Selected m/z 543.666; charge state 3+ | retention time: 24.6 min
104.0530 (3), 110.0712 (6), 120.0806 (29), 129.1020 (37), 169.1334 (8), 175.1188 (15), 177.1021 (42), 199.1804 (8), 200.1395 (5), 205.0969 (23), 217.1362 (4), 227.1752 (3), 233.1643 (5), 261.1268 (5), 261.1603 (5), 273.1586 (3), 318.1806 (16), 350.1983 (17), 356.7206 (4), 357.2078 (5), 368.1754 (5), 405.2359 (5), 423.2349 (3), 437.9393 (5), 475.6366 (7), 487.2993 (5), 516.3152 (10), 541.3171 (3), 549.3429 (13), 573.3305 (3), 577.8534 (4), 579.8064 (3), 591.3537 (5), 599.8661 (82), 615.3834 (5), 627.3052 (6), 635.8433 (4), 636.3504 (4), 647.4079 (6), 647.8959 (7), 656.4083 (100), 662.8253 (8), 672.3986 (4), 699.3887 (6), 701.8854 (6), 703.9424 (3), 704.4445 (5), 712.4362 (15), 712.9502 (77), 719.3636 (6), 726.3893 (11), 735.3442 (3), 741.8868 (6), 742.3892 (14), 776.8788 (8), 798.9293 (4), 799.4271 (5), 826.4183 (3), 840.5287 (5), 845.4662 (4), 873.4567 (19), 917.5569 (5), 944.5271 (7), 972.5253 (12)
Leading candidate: GFLLTTRKPVLVER (99%)
Modifications: none
Calculated mass: 1627.9774 Da
Protein match: Alpha-1,3-galactosidase A (glaA, B2UL12)
Protein positions: 476-489
Protein's organism: Akkermansia muciniphila
Neutral mass: 1627.976 Da
Peak assignments: imm. F = 120.0806 | y(1) = 175.1188 | a(2) = 177.1021 | internal-LL-CO = 199.1804 | b(2) = 205.0969 | internal-LL = 227.1752 | internal-FL-CO = 233.1643 | internal-FL = 261.1603 | b(3) = 318.1806 | y(6) 2+ = 356.7206 | y(11) 3+ = 437.9393 | y(12) 3+ = 475.6366 | internal-TTRK = 487.2993 | y(4) = 516.3152 | y(9) 2+ = 549.3429 | y(10)-NH3 2+ = 591.3537 | y(10) 2+ = 599.8661 | y(5) = 615.3834 | y(11)-H2O 2+ = 647.4079 | y(11)-NH3 2+ = 647.8959 | y(11) 2+ = 656.4083 | y(12)-H2O 2+ = 703.9424 | y(12)-H2O 2+ isotope = 704.4445 | y(6) = 712.4362 | y(12) 2+ = 712.9502 | y(7) = 840.5287 | b(8) = 917.5569

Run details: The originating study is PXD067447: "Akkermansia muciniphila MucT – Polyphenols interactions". This sample is of Akkermansia muciniphila ATCC BAA-835 origin. Experimental condition: strain: MucT (ATCC BAA-835); material: cells; medium: basal medium; treatment: vehicle control; time: 21 h. Digestion: trypsin. Acquired on Orbitrap Exploris 480 with HCD.